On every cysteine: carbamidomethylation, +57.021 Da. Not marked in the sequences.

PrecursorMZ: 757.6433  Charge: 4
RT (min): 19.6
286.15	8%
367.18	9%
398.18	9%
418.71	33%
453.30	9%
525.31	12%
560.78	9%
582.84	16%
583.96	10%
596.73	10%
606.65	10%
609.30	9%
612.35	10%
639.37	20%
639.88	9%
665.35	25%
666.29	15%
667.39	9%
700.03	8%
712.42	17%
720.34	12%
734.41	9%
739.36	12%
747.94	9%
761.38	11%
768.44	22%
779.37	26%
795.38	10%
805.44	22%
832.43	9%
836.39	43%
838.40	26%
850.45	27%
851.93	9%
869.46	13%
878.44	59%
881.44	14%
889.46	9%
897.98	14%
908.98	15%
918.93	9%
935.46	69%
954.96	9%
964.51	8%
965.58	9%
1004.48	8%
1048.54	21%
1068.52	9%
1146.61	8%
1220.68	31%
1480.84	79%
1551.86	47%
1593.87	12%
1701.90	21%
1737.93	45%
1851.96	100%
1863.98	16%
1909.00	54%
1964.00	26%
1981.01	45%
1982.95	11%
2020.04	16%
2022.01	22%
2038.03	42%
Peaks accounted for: -
Likeliest peptide: no reliable match
Observed mass: 3026.544 Da

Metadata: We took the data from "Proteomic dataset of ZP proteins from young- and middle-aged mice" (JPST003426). Species: Mus musculus. Conditions of this sample: material: zona pellucida from MII oocytes. The enzyme used for digestion was trypsin.